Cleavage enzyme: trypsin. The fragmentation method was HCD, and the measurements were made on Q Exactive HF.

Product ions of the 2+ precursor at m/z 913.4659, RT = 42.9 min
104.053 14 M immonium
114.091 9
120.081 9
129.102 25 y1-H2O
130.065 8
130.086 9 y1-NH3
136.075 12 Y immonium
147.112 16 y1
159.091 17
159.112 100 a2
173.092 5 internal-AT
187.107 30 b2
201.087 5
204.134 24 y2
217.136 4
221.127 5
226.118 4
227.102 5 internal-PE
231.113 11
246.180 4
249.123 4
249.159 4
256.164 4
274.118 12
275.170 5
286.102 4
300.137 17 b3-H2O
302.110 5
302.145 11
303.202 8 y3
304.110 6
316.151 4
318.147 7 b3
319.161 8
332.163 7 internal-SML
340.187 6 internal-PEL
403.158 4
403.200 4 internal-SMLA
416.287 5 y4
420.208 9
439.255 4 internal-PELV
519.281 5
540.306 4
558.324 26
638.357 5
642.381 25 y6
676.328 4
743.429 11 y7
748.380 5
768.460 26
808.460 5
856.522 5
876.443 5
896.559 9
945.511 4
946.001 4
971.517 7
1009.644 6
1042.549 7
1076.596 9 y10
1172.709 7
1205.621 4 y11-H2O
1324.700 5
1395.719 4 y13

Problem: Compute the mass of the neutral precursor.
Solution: A neutral mass of 1824.917 Da follows from (m/z − 1.00728) × 2.

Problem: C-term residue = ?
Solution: Lysine (K).

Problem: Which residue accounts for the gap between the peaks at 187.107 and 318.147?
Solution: Observed 131.040, residue mass 131.040, matched to methionine (M).

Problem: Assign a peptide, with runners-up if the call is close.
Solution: VSMLATM(ox)GYITPELVGK (prob. 90%)